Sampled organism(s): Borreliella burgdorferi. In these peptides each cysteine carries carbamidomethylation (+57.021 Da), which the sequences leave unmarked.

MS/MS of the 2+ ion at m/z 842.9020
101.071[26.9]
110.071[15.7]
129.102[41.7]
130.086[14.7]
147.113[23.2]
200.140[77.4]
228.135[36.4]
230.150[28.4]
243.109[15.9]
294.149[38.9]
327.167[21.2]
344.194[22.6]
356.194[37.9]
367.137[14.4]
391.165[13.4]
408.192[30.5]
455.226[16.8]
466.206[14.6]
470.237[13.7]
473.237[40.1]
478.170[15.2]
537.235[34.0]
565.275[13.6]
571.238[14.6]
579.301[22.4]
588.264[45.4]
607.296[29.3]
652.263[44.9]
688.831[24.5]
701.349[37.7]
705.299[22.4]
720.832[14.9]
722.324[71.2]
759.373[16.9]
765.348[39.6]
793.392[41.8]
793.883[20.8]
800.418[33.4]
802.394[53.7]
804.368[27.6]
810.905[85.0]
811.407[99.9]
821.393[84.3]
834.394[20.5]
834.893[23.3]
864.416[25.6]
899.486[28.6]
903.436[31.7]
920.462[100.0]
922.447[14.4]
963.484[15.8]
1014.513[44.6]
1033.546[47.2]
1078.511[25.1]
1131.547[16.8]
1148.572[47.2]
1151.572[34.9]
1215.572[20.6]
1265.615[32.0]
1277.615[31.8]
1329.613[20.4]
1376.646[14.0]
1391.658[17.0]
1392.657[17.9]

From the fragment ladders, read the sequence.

For precursor m/z 842.9020 and charge 2+: neutral mass 1683.789 Da.

Beginning at water plus a proton (19.018), read the y ions from the C-terminus:
y1 147.113: +128.095 = K
y2 294.149: +147.036 = M(+15.99)
y3 408.192: +114.043 = N
y4 537.235: +129.043 = E
y5 652.263: +115.028 = D
y6 765.348: +113.085 = L/I
y7 864.416: +99.068 = V
y8 963.484: +99.068 = V
y9 1078.511: +115.027 = D
y10 1215.572: +137.061 = H
y11 1329.613: +114.041 = N
From the last y ion up to MH+: 355.18 = unidentified residues

The b ladder begins at 1.007 (a proton) and is read from the N-terminus:
b2 228.135: +227.128 = a gap that could be A + R, or L/I + N, or Q + V
b3 356.194: +128.059 = Q
b4 470.237: +114.043 = N
b5 607.296: +137.059 = H
b6 722.324: +115.028 = D
b7 821.393: +99.069 = V
b8 920.462: +99.069 = V
b9 1033.546: +113.084 = L/I
b10 1148.572: +115.026 = D
b11 1277.615: +129.043 = E
b12 1391.658: +114.043 = N
Gap from the last b ion to MH+ - H2O: 275.13 = a gap that could be F + Q, or K + M(+15.99)

So far the sequence reads [227.128]QNHDVVLDENM[Oxidation]K, with masses in place of the unread parts. Each L may be isoleucine.

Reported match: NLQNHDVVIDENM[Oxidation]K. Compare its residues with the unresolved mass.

227.128 = NL (calculated 227.127)
The peptide's calculated mass is 1683.789 Da.

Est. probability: 0.99
Peaks accounted for: y1 147.113; y2 294.149; y3 408.192; y4 537.235; y5 652.263; y6 765.348; y7 864.416; y8 963.484; y9 1078.511; y10 1215.572; y11 1329.613; b2 228.135; b3 356.194; b4 470.237; b5 607.296; b6 722.324; b7 821.393; b8 920.462; b9 1033.546; b10 1148.572; b11 1277.615; b12 1391.658; y1-H2O 129.102; y1-NH3 130.086; y2-CH4SO 230.150; y3-CH4SO 344.194; y3-NH3 391.165; y5-CH4SO 588.264; y6-CH4SO 701.349; y7-CH4SO 800.418; y8-CH4SO 899.486; y8-H2O++ 473.237; y9-CH4SO 1014.513; y10-CH4SO 1151.572; y11-CH4SO 1265.615; y12-NH3++ 720.832; b6-NH3 705.299; b7-NH3 804.368; b8-NH3 903.436; b10-NH3 1131.547; a2 200.140; a5 579.301; a7 793.392; parent-CH4SO++ 810.905; parent-NH3++ 834.394; internal QN 243.109; internal NHD 367.137; internal NHDV 466.206; Imm-Q 101.071; Imm-H 110.071; parent-CH4SO++ isotope 811.407; parent-NH3++ isotope 834.893; b12 isotope 1392.657